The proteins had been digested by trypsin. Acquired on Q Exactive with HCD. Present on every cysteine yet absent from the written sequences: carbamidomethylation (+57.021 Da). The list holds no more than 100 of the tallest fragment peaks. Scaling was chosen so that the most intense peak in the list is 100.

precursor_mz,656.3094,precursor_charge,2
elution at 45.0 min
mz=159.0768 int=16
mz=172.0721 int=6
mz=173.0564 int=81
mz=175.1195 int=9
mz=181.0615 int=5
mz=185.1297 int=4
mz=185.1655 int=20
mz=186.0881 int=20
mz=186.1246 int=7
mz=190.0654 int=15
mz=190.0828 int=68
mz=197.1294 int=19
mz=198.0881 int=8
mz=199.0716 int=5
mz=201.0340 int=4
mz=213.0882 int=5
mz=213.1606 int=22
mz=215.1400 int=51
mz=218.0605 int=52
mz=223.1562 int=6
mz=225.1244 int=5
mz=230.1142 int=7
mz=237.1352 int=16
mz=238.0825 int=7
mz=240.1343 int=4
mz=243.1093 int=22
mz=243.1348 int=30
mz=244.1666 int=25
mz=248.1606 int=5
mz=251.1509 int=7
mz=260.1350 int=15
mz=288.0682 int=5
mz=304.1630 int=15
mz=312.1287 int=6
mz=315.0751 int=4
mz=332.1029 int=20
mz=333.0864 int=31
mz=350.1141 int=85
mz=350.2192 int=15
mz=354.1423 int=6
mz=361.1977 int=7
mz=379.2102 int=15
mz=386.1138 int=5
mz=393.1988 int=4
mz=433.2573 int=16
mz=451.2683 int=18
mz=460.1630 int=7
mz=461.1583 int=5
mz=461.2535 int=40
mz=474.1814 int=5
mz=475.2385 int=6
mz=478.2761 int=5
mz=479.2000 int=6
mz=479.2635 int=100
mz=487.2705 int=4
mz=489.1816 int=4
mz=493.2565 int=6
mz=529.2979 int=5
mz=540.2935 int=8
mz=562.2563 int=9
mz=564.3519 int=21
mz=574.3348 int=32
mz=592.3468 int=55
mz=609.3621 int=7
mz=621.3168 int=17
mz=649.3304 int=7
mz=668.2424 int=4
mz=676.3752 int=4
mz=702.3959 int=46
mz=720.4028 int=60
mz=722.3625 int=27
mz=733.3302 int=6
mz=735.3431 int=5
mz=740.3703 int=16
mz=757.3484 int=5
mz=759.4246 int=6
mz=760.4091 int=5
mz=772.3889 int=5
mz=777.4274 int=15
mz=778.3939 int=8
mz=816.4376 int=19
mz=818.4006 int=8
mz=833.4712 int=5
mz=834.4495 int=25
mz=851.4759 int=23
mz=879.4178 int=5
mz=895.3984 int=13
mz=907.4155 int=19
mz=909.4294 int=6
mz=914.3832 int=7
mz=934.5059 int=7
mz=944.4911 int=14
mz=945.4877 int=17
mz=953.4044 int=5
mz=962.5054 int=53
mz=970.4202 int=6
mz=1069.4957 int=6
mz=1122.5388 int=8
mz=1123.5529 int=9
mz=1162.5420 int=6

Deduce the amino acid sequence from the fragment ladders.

For precursor m/z 656.3094 and charge 2+: neutral mass 1310.604 Da.

y series, read from the C-terminus, beginning at water plus a proton (19.018):
y2 190.0828: +171.0650 = a gap consistent with G + N
y3 350.1141: +160.0313 = C(+57.02)
y 970.4202: +620.3061 = an unread stretch
y 1069.4957: +99.0755 = V
Intact peptide (MH+) less the final y ion: 242.12 = a gap consistent with E + L/I, or N + Q

b series, read from the N-terminus, starting from a proton (1.007):
b2 243.1348: +242.1275 = a gap consistent with E + L/I, or K + N
b4 479.2635: +236.1287 = a gap consistent with H + V
b5 592.3468: +113.0833 = L/I
b6 720.4028: +128.0560 = Q
b7 777.4274: +57.0246 = G
b8 834.4495: +57.0221 = G
b9 962.5054: +128.0559 = Q
b10 1122.5388: +160.0334 = C(+57.02)
MH+ minus water minus the last b ion: 171.06 = a gap consistent with G + N

The complement of y 970.4202 lies 137.06 from b 479.2635: H

Together the steps give <gap 242.1275>VHLQGGQC<gap 171.0650>, with each open stretch written as its mass. L is written for L/I.

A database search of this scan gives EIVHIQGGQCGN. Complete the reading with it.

- EI: calculated 242.127, observed 242.1275
- GN: calculated 171.064, observed 171.0650
The peptide's calculated mass is 1310.604 Da.

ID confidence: high
Annotation: 172.0721 -> y2-H2O | 173.0564 -> y2-NH3 | 185.1655 -> internal-IV-CO | 186.0881 -> internal-QG | 190.0654 -> internal-CG-CO | 190.0828 -> y2 | 213.1606 -> internal-IV | 215.1400 -> a2 | 218.0605 -> internal-CG | 223.1562 -> internal-HI-CO | 225.1244 -> b2-H2O | 237.1352 -> internal-VH | 243.1093 -> internal-QGG | 243.1348 -> b2 | 251.1509 -> internal-HI | 332.1029 -> y3-H2O | 333.0864 -> y3-NH3 | 350.1141 -> y3 | 350.2192 -> internal-IVH | 379.2102 -> internal-HIQ | 451.2683 -> a4 | 460.1630 -> y4-H2O | 461.2535 -> b4-H2O | 478.2761 -> internal-VHIQ | 479.2635 -> b4 | 564.3519 -> a5 | 574.3348 -> b5-H2O | 592.3468 -> b5 | 702.3959 -> b6-H2O | 720.4028 -> b6 | 759.4246 -> b7-H2O | 777.4274 -> b7 | 816.4376 -> b8-H2O | 834.4495 -> b8 | 944.4911 -> b9-H2O | 945.4877 -> b9-NH3 | 962.5054 -> b9 | 970.4202 -> y9 | 1069.4957 -> y10 | 1122.5388 -> b10 | 1162.5420 -> b11-NH3